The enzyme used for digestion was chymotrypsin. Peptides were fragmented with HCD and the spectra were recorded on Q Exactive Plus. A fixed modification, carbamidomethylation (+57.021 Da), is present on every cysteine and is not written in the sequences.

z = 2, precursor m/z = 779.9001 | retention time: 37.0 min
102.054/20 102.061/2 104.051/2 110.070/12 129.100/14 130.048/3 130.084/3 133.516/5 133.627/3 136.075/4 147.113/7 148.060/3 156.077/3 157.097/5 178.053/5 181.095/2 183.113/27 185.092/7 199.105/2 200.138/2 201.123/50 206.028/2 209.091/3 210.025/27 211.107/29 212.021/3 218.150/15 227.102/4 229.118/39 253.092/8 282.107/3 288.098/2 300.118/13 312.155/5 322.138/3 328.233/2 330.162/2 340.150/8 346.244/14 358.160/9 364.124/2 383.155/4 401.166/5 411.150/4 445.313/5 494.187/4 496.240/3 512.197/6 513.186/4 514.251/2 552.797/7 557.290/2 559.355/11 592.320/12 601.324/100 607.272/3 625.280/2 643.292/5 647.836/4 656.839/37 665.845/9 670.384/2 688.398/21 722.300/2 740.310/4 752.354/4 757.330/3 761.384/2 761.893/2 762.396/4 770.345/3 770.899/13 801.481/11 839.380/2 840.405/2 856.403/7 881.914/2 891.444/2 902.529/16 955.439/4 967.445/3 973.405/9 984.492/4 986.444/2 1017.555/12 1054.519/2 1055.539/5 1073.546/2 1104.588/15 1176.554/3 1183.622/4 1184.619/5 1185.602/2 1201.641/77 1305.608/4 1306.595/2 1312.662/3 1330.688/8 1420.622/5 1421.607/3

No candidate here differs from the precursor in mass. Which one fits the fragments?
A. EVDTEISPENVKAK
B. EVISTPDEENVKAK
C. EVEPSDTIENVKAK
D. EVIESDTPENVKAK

Pick C, EVEPSDTIENVKAK. Counting the matched b and y ions gives 9 for A, 9 for B, 17 for C and 9 for D.

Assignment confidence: near certain
Explained peaks:
* 147.113 = y1
* 218.150 = y2
* 346.244 = y3
* 445.313 = y4
* 559.355 = y5
* 688.398 = y6
* 801.481 = y7
* 902.529 = y8
* 1017.555 = y9
* 1104.588 = y10
* 552.797 = y10(2+)
* 1201.641 = y11
* 601.324 = y11(2+)
* 1330.688 = y12
* 665.845 = y12(2+)
* 229.118 = b2
* 358.160 = b3
* 129.100 = y1-H2O
* 130.084 = y1-NH3
* 200.138 = y2-H2O
* 328.233 = y3-H2O
* 670.384 = y6-H2O
* 1183.622 = y11-H2O
* 1184.619 = y11-NH3
* 592.320 = y11-H2O(2+)
* 1312.662 = y12-H2O
* 656.839 = y12-H2O(2+)
* 211.107 = b2-H2O
* 340.150 = b3-H2O
* 740.310 = b7-H2O
* 102.054 = a1
* 201.123 = a2
* 330.162 = a3
* 770.899 = precursor-H2O(2+)
* 157.097 = PS-CO internal
* 185.092 = PS internal
* 199.105 = EP-CO internal
* 209.091 = EP-H2O internal
* 227.102 = EP internal
* 282.107 = PSD-H2O internal
* 300.118 = PSD internal
* 401.166 = PSDT internal
* 514.251 = PSDTI internal
* 643.292 = PSDTIE internal